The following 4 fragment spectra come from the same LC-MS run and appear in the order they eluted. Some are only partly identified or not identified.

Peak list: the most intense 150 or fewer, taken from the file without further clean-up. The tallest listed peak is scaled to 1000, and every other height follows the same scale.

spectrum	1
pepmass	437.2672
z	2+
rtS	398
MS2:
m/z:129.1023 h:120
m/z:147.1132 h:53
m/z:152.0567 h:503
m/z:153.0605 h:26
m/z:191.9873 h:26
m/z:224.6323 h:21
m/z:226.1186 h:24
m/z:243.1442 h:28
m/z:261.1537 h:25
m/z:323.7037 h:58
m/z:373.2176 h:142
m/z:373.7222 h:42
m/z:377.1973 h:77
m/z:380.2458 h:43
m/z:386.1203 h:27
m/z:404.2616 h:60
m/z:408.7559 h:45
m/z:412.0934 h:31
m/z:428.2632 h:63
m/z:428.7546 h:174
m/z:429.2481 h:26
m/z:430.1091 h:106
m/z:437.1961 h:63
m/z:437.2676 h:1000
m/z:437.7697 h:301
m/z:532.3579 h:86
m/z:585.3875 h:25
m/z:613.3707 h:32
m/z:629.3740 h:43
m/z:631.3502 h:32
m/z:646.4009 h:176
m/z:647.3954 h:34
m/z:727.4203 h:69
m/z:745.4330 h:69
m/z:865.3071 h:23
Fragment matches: none made
Shortlist: no confident match

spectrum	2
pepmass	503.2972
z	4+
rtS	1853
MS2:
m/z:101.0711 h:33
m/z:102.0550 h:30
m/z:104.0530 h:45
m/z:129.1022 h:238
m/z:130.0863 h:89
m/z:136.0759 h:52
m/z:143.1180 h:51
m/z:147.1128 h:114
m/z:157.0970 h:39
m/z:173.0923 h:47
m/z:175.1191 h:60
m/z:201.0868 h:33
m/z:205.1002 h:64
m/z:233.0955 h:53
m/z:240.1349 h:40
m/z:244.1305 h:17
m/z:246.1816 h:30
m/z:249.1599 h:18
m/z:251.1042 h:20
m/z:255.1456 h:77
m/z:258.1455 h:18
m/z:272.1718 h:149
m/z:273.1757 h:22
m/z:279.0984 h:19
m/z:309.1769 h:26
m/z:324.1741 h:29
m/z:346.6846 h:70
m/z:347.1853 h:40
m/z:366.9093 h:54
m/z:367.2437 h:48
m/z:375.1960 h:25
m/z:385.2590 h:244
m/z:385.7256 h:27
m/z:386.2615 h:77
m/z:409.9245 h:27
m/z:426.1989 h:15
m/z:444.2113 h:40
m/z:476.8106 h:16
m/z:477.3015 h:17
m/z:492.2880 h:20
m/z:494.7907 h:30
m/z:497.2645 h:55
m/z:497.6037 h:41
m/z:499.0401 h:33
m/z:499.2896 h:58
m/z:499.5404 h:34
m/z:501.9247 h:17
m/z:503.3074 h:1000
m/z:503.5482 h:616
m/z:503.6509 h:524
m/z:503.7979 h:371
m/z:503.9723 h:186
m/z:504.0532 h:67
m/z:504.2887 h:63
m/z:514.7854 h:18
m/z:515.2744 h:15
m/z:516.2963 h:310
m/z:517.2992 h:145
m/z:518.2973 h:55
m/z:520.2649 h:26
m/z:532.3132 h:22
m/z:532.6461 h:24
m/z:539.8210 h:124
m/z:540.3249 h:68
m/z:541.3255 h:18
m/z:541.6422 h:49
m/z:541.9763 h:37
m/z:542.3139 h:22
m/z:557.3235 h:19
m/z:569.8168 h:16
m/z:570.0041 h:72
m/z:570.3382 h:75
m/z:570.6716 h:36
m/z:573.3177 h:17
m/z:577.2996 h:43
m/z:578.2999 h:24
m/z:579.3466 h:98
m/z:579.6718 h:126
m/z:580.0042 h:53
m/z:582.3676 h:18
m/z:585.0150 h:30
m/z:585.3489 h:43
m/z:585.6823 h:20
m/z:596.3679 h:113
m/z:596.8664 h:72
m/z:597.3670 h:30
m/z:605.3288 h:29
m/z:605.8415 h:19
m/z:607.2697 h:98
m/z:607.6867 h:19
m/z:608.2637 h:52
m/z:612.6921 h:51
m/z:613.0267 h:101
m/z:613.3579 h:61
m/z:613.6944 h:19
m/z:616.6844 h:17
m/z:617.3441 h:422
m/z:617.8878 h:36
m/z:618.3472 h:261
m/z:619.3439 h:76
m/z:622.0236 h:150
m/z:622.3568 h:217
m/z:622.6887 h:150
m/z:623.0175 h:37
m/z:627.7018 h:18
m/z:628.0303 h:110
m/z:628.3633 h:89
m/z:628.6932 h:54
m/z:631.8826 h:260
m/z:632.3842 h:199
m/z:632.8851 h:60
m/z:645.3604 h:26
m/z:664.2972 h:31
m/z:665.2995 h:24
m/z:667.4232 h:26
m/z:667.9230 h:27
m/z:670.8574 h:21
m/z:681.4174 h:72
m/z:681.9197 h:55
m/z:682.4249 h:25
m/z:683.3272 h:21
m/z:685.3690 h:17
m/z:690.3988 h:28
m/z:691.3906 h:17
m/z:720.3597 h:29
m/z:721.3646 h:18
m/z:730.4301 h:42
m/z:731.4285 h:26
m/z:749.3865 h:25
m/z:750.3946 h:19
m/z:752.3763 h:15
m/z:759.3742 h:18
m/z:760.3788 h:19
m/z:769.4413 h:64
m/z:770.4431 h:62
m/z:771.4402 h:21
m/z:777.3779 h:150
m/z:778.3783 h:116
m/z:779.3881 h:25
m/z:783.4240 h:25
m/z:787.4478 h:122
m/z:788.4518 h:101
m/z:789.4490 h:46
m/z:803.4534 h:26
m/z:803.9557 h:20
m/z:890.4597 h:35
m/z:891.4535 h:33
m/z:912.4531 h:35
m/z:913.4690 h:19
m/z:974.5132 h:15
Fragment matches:
* 101.0711 = imm Q
* 129.1022 = b2^2
* 143.1180 = imm K(ac)
* 175.1191 = y1
* 309.1769 = y5^2
* 385.2590 = b3
* 386.2615 = b3 M+1
* 499.0401 = parent-17^4
* 499.2896 = parent-17^4 M+1
* 499.5404 = parent-17^4 M+2
* 516.2963 = y4
* 517.2992 = y4 M+1
* 612.6921 = b16^3
* 613.0267 = b16^3 M+1
* 613.3579 = b16^3 M+2
* 613.6944 = b16^3 M+3
* 617.3441 = y5
* 618.3472 = y5 M+1
* 628.0303 = y16^3
* 628.3633 = y16^3 M+1
* 628.6932 = y16^3 M+2
* 769.4413 = y6-18
* 770.4431 = y6-18 M+1
* 771.4402 = y6-18 M+2
* 787.4478 = y6
* 788.4518 = y6 M+1
* 789.4490 = y6 M+2
Shortlist:
* KKQIPPSFIPSK(ac)TPPFR | 35%
Another precursor seems to contribute: AEKDYIGLTMLPR/3 at m/z 502.94, with b2 201.0868, y2 272.1718, b4 444.2113, b6 720.3597, y6 730.4301, b7 777.3779

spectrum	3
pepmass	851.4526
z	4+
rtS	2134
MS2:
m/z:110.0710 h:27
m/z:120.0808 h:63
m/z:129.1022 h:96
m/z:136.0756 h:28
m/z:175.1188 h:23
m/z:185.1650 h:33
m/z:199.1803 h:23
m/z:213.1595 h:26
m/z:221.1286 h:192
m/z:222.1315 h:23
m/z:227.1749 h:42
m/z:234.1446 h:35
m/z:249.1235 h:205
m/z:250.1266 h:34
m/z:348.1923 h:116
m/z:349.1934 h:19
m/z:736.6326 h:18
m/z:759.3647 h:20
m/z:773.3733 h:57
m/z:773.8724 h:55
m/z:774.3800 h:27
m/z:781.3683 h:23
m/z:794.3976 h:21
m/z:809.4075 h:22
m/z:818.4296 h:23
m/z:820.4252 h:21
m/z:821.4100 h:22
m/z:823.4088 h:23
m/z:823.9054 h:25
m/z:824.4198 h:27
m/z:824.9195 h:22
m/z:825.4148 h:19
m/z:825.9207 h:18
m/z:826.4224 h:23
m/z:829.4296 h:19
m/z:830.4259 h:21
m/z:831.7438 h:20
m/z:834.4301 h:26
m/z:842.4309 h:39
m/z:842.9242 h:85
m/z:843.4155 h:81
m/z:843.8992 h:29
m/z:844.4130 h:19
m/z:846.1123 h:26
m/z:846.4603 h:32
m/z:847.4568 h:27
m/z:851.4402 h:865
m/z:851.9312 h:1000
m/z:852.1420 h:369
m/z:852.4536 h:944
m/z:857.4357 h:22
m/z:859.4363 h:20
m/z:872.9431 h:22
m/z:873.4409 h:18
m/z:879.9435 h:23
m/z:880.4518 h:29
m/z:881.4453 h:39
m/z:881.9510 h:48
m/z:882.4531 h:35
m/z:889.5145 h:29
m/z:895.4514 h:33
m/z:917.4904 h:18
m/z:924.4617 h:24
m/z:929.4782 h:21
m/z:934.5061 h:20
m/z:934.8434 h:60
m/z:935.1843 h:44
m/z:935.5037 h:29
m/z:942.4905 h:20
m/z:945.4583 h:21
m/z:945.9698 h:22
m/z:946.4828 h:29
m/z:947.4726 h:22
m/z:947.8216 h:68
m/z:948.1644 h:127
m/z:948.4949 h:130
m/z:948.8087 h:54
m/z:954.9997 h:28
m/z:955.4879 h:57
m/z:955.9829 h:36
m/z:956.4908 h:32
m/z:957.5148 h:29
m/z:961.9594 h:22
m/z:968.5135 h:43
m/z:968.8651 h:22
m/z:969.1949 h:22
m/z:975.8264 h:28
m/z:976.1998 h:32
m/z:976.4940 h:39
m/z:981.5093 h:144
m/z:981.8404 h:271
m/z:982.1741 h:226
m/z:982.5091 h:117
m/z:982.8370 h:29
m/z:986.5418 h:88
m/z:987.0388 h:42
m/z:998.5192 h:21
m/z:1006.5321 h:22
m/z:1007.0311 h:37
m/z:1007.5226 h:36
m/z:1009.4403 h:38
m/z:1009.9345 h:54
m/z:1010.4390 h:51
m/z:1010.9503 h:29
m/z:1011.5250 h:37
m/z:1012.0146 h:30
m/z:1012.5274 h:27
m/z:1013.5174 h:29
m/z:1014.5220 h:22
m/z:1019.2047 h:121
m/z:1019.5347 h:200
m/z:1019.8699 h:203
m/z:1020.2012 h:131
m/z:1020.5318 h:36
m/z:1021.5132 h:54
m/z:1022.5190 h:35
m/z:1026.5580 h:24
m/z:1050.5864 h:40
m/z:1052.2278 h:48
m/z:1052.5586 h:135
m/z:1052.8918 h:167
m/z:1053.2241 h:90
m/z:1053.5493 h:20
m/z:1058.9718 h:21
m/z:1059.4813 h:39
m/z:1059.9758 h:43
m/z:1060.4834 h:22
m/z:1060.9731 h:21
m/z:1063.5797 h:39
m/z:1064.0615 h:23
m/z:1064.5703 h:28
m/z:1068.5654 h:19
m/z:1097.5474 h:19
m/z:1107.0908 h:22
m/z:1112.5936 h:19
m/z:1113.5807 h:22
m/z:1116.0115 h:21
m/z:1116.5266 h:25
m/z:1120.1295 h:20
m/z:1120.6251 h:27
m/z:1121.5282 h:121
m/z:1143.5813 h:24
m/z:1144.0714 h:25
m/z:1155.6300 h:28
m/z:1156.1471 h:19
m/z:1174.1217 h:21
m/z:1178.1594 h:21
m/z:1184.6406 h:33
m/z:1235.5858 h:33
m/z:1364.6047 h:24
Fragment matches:
* 110.0710 = imm H
* 120.0808 = imm F
* 129.1022 = y1-18
* 136.0756 = imm Y
* 221.1286 = a2
* 222.1315 = a2 M+1
* 234.1446 = y2
* 249.1235 = b2
* 250.1266 = b2 M+1
* 348.1923 = b3
* 349.1934 = b3 M+1
* 857.4357 = y24^3
* 859.4363 = b15-18^2
* 889.5145 = y10
* 924.4617 = b16-17^2
* 947.8216 = y27^3
* 948.1644 = y27^3 M+1
* 948.4949 = y27^3 M+2
* 981.5093 = y28^3
* 981.8404 = y28^3 M+1
* 982.1741 = y28^3 M+2
* 982.5091 = y28^3 M+3
* 1019.2047 = y29^3
* 1019.5347 = y29^3 M+1
* 1019.8699 = y29^3 M+2
* 1020.2012 = y29^3 M+3
* 1052.2278 = y30^3
* 1052.5586 = y30^3 M+1
* 1052.8918 = y30^3 M+2
* 1053.2241 = y30^3 M+3
* 1184.6406 = y13
Shortlist:
* TFVITGTLSHPRDYFEQLIASHGGKATGAISK | 85%
Molecular formula: C153H240N42O46
Explained intensity: 32%
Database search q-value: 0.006
Stretches of unproven order: T1-F2, G6-L8, S9-I19, A20-H22, G23-I30, S31-K32

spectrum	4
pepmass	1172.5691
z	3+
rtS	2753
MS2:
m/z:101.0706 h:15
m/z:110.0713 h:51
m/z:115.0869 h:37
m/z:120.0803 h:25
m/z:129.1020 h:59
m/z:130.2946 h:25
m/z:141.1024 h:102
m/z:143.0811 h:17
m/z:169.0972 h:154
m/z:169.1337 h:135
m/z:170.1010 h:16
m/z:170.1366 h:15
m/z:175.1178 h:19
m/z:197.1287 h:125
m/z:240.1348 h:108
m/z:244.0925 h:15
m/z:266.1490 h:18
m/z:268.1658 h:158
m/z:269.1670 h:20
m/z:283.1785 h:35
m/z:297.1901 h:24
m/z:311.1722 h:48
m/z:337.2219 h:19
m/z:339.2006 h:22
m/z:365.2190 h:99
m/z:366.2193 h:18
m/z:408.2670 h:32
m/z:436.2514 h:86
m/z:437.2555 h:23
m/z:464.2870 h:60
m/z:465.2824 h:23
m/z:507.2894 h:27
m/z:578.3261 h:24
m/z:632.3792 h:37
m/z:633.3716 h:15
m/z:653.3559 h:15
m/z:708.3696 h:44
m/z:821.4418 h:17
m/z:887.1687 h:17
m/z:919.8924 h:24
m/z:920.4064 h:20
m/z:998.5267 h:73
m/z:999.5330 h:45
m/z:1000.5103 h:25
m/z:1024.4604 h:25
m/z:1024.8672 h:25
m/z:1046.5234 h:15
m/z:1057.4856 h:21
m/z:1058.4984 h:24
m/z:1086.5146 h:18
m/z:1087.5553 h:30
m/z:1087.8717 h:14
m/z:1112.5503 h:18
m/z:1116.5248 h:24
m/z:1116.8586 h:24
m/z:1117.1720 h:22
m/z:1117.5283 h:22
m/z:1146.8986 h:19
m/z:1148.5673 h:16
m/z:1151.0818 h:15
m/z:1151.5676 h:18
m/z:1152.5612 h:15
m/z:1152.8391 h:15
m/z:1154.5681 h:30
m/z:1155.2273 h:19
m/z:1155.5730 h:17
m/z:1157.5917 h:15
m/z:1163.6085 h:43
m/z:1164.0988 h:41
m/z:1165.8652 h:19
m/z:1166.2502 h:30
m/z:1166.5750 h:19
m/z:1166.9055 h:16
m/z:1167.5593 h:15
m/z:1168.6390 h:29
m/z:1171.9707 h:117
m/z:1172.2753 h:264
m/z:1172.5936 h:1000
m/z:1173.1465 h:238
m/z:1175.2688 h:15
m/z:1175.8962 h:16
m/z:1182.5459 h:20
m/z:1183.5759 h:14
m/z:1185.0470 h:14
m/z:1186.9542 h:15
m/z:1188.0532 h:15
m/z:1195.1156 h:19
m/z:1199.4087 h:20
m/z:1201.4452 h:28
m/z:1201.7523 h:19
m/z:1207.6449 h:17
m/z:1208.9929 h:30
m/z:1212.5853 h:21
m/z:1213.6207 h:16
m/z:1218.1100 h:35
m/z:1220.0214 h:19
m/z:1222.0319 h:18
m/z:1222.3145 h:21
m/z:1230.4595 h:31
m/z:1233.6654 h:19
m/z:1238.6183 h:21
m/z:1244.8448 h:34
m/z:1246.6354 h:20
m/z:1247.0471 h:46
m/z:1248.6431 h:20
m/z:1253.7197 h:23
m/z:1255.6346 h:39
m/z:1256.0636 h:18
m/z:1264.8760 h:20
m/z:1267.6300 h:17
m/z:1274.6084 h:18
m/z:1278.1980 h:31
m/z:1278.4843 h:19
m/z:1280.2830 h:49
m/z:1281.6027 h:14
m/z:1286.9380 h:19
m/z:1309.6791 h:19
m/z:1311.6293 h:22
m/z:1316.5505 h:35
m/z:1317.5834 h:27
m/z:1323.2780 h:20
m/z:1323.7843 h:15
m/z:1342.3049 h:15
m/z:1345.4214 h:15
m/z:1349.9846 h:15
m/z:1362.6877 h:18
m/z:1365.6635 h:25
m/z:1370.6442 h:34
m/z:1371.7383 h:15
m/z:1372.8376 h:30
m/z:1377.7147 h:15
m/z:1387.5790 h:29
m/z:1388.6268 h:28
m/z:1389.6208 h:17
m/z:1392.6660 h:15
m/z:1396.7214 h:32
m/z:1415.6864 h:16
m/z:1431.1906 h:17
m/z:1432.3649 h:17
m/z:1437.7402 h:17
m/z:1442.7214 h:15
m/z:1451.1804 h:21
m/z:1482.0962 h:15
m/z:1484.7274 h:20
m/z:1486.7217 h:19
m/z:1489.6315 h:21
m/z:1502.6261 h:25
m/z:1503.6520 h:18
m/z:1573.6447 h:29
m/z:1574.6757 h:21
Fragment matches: none made
Shortlist: no reliable match

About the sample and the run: Sample organism: Akkermansia muciniphila ATCC BAA-835. The sample: strain: MucT (ATCC BAA-835); material: cells; medium: basal medium; treatment: vehicle control; time: 21 h. Cleaved with trypsin. Instrument: Orbitrap Exploris 480, HCD.